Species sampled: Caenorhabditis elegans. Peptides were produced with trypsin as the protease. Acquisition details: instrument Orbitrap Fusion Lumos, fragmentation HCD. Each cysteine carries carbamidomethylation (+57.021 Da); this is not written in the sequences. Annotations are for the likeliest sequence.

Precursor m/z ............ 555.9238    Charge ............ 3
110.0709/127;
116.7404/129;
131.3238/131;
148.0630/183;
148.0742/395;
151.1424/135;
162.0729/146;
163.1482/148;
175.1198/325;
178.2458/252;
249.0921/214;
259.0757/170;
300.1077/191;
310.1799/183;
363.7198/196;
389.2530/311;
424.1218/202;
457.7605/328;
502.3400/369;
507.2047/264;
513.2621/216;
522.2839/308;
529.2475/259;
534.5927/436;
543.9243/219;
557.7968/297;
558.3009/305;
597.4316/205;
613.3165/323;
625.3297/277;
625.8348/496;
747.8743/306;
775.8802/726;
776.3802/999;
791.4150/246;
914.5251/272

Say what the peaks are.
534.5927 precursor-CH4SO(3+) | 502.3400 y4 | 457.7605 y8(2+) | 175.1198 y1 | 613.3165 y11-NH3(2+) | 389.2530 y3 | 522.2839 y9(2+) | 558.3009 y10(2+)+i | 557.7968 y10(2+) | 914.5251 y8 | 249.0921 a2 | 424.1218 b3 | 363.7198 y6(2+) | 259.0757 b2-H2O | 110.0709 imm(H)

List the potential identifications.
M(ox)EM(ox)QAESTSHITIR, very high, 99%

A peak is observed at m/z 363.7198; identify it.
Identity of m/z 363.7198: y6(2+) - the last 6 residues (SHITIR), charge 2+.

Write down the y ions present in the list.
y1, y3, y4, y6, y8, y9 and y10.

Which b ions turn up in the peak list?
b3.

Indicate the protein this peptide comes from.
dUTP diphosphatase (dut-1, G5EET2), residues 19 to 32.